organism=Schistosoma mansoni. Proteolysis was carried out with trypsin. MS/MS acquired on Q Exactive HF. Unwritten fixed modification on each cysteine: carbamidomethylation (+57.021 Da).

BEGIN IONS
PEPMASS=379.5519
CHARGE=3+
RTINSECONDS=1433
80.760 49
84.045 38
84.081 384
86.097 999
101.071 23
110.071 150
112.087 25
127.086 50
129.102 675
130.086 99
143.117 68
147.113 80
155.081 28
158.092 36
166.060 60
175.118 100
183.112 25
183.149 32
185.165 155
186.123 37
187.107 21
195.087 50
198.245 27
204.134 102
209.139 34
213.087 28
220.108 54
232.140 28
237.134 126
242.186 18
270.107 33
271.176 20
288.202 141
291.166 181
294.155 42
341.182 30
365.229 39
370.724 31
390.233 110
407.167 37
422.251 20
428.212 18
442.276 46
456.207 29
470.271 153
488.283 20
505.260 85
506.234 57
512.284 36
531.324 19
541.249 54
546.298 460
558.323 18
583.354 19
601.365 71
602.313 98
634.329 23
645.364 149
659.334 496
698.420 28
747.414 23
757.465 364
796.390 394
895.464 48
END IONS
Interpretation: LKVHGPDVSGK (confidence 99%)
Elemental formula: C50H85N15O15
Precursor error: -1.0 ppm
Bonds covered: 10 of 10
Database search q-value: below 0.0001
Order taken from the database: none
Matched peaks: {"imm K-NH3": 84.081, "imm L/I": 86.097, "imm H": 110.071, "internal-GP-CO": 127.086, "y1-H2O": 129.102, "y1-NH3": 130.086, "y1": 147.113, "internal-GP": 155.081, "y2-H2O": 186.123, "y2-NH3": 187.107, "internal-HG": 195.087, "y2": 204.134, "internal-VH-CO": 209.139, "internal-PD": 213.087, "internal-VH": 237.134, "b2": 242.186, "internal-GPD": 270.107, "y3": 291.166, "internal-VHG": 294.155, "internal-KVH": 365.229, "y4": 390.233, "internal-HGPD": 407.167, "internal-KVHG": 422.251, "internal-PDVSG": 456.207, "y5": 505.260, "y10 2+": 512.284, "y6": 602.313, "y7": 659.334, "b7": 747.414, "y8": 796.390, "y9": 895.464}